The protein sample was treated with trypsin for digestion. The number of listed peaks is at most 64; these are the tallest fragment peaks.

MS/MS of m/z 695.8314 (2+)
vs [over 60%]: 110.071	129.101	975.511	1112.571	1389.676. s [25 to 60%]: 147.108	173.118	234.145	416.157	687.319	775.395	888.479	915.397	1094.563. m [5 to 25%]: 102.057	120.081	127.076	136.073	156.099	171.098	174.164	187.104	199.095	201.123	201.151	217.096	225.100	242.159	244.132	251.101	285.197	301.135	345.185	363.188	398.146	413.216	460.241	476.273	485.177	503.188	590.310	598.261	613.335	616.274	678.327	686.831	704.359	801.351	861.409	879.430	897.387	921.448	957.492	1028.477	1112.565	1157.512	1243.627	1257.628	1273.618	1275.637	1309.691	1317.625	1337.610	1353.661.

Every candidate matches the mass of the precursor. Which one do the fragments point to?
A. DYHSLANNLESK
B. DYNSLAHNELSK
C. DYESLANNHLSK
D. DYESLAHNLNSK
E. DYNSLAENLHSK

A
The b and y ion matches total 16 for A, 8 for B, 4 for C, 4 for D and 4 for E.

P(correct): 99%
Peak identities: 234.145 is y2, 363.188 is y3, 476.273 is y4, 590.310 is y5, 704.359 is y6, 775.395 is y7, 888.479 is y8, 975.511 is y9, 1112.571 is y10, 1275.637 is y11, 416.157 is b3, 503.188 is b4, 616.274 is b5, 801.351 is b7, 915.397 is b8, 1028.477 is b9, 957.492 is y9-H2O, 1094.563 is y10-H2O, 1257.628 is y11-H2O, 398.146 is b3-H2O, 485.177 is b4-H2O, 598.261 is b5-H2O, 897.387 is b8-H2O, 251.101 is a2, 686.831 is p-H2O^2+, 201.123 is internal SL, 225.100 is internal HS, 413.216 is internal LANN, 102.057 is E immonium, 110.071 is H immonium, 136.073 is Y immonium